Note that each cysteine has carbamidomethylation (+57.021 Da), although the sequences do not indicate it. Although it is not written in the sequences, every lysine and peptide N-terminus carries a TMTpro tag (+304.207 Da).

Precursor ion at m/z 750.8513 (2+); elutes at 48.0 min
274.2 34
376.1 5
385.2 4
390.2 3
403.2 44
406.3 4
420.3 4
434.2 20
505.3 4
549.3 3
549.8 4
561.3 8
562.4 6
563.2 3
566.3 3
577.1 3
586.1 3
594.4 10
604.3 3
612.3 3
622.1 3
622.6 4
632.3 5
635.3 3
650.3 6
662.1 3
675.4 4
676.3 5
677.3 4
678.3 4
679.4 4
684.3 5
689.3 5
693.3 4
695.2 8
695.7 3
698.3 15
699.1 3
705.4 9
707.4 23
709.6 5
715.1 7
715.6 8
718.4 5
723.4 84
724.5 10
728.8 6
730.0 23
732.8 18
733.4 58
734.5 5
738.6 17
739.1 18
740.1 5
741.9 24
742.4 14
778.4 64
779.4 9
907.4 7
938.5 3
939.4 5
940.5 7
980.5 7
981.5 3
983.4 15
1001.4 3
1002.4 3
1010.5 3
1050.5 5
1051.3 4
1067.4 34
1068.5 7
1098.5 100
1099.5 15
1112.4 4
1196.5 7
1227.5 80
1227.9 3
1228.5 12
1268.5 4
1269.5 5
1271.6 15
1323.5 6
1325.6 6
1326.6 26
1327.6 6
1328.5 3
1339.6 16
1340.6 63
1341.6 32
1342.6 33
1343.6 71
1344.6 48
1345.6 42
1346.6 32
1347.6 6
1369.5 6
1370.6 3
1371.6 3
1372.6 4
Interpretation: ECEPYDEVR
Probability correct: 99%
Formula: C57[13C]7H98N14[15N]2O23S; Monoisotopic mass: 1499.6887 Da; Source protein: Muramoyltetrapeptide carboxypeptidase (KY5_6826, A0A291QK46); Residues the ladder does not order: P4-Y5
Interpreted peaks: 1098.5 b6; 723.4 b3; 1227.5 b7; 778.4 y6; 403.2 y3; 274.2 y2; 1067.4 y8; 1326.6 b8; 741.9 prec-H2O 2+; 434.2 b1; 1099.5 b6 13C; 983.4 b5; 724.5 b3 13C; 594.4 b2; 779.4 y6 13C; 705.4 b3-H2O; 695.2 a3; 1068.5 y8 13C; 907.4 y7; 1327.6 b8 13C; 385.2 y3-H2O; 406.3 a1; 566.3 a2

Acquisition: Sample species: Streptomyces formicae. Experimental condition: material: whole-cell biomass; medium: SFM agar; time: 5 days growth. Digest: trypsin. The mass spectrometer used was Orbitrap Eclipse, with CID as the fragmentation method. Fragments were measured at unit resolution, so match them within 0.5 m/z.